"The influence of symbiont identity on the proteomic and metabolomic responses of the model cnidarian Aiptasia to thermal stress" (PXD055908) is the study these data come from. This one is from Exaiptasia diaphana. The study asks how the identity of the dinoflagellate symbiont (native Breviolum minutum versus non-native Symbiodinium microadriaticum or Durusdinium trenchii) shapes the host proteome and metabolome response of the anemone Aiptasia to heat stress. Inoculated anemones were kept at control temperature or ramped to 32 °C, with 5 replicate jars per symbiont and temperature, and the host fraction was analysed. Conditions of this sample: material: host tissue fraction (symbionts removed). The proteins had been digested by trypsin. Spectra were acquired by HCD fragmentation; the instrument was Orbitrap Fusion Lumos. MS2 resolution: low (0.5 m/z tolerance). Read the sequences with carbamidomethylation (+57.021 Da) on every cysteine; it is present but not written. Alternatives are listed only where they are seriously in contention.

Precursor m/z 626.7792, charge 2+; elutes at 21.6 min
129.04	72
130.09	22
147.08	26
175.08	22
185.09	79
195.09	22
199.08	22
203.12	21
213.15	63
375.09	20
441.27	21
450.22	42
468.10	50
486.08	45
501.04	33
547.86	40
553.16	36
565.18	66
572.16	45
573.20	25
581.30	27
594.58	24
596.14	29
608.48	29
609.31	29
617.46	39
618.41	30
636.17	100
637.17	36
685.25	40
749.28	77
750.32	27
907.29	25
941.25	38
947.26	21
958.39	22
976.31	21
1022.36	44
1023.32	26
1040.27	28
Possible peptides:
1. ETDGTLADM(ox)QR (prob. 99%)
Elemental formula: C48H81N15O22S
Precursor error: +3.0 ppm
Matched intensity: 40%
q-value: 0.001
Protein match: Uncharacterized protein (A0A913WUE9)
Protein positions: 297-307
Taxon: Exaiptasia diaphana
Residues whose order the peaks leave open: E1-T2, G4-T5, M9-Q10
Identified fragments: 636.17 y5, 749.28 y6, 565.18 y4, 486.08 b5-H2O, 1022.36 y9, 450.22 y3, 617.46 precursor-H2O(2+), 637.17 y5 M+1, 750.32 y6 M+1, 1023.32 y9 M+1, 907.29 y8, 175.08 y1, 203.12 a2, 375.09 a4 or y6(2+)